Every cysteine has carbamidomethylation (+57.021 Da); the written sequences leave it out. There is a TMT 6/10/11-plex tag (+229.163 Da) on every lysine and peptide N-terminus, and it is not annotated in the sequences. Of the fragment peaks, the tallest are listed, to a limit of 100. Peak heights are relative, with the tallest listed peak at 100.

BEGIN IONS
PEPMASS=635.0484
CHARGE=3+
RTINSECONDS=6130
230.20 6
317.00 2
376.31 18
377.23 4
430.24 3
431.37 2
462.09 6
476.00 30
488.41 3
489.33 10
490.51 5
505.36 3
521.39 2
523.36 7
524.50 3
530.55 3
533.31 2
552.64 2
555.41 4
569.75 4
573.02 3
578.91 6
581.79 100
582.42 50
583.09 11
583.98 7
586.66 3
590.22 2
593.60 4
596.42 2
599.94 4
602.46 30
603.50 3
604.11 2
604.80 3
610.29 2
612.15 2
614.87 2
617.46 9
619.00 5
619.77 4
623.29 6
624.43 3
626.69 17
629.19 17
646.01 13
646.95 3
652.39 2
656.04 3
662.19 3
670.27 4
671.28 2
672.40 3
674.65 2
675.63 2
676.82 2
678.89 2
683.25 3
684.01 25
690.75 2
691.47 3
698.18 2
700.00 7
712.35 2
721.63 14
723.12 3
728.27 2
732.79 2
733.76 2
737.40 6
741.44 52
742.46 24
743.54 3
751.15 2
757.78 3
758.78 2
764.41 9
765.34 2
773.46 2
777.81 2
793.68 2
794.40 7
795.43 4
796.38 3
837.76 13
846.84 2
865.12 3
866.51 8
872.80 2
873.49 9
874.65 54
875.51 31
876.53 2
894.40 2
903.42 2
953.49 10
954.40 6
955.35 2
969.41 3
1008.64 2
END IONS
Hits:
1. SLYKPDAFFK | 99%
Calculated mass: 1902.1224 Da
Error: +0.5 ppm
Matched intensity: 37%
Cleavages seen: 7 of 9
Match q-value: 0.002
Taxon: Paratrimastix pyriformis
Order taken from the database: S1-L2, P5-D6
Marked peaks:
376.31 y(1)
377.23 y(1) 13C
430.24 b(2)
476.00 b(4)(2+)
523.36 y(2)
581.79 b(6)(2+)
617.46 b(7)(2+)
629.19 p-H2O(3+)
656.04 y(7)(2+)
670.27 y(3)
671.28 y(3) 13C
741.44 y(4)
742.46 y(4) 13C
764.41 b(9)(2+)
953.49 y(6)
954.40 y(6) 13C

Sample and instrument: Origin (species): Paratrimastix pyriformis. Sample details: material: cells; tmt channels: differential centrifugation subcellular fractions (LOPIT). Digested with trypsin. These are CID spectra acquired on Orbitrap Fusion. Low-resolution MS/MS; allow 0.5 m/z on fragment masses.